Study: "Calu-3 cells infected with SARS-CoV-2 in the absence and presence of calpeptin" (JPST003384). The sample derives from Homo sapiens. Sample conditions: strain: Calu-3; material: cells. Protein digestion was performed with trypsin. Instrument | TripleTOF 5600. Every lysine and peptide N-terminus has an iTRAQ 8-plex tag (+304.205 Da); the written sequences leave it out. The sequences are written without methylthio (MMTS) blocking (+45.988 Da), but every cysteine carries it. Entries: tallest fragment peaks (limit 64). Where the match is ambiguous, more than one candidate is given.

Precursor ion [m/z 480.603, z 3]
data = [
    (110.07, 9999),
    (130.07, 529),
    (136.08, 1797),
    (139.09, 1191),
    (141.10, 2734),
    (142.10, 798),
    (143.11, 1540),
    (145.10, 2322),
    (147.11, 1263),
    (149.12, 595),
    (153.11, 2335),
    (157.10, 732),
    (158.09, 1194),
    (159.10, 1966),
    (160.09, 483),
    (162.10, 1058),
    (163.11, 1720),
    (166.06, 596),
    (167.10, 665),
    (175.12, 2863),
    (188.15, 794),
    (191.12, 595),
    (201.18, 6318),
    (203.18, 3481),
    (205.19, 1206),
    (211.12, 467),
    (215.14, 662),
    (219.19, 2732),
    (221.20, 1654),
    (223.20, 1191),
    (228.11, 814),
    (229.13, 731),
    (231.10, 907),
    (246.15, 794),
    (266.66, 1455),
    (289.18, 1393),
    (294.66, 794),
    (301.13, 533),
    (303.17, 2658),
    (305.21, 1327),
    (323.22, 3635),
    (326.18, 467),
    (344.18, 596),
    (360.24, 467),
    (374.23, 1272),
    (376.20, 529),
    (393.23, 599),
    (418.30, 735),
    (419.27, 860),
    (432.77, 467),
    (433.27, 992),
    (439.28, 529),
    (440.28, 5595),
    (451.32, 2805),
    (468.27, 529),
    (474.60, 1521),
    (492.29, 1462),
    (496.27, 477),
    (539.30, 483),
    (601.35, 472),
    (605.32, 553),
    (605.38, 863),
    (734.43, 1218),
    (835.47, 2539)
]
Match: YHTEIVFAR, confident
Modifications: only the fixed ones
Formula: C60[13C]7H102N17[15N]O17
Bond coverage: 7 of 8
From protein: Sodium/potassium-transporting ATPase subunit alpha-1 (ATP1A1, P05023)
Protein positions: 684-692
Taxon: Homo sapiens
Measured neutral mass: 1438.787 Da
Residues whose order the peaks leave open: F7-A8
Interpreted peaks:
175.12  y1 +R
393.23  y3 +FA
492.29  y4 +V
605.38  y5 +I
734.43  y6 +E
835.47  y7 +T
468.27  b1 +Y
303.17  b2++ +H
158.09  y1-NH3
229.13  y2-NH3
376.20  y3-NH3
440.28  a1
474.60  precursor-H2O+++
110.07  Imm-H
136.08  Imm-Y
305.21  intact tag